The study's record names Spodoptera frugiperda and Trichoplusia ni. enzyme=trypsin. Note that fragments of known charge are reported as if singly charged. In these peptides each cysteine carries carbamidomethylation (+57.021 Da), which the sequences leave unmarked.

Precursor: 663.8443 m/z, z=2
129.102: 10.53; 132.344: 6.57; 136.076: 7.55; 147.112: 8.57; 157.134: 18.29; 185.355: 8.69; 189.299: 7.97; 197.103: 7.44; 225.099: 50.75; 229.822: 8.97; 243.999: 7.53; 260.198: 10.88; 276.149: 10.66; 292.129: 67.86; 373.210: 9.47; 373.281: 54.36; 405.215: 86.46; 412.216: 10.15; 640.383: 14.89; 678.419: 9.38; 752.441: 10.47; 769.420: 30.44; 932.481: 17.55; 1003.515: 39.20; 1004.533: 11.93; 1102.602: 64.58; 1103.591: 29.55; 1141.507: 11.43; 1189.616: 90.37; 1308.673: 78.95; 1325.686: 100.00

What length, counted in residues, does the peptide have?
12 amino acid residues.

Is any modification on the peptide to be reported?
Nope.

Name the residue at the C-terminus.
R = arginine.

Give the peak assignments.
y6 (640.383); y7 (769.420); y8 (932.481); y9 (1003.515); y10 (1102.602); y11 (1189.616); b2 (225.099); a2 (197.103); immonium Y (136.076)

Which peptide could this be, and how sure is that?
HSVAYESPALPR, probability 0.99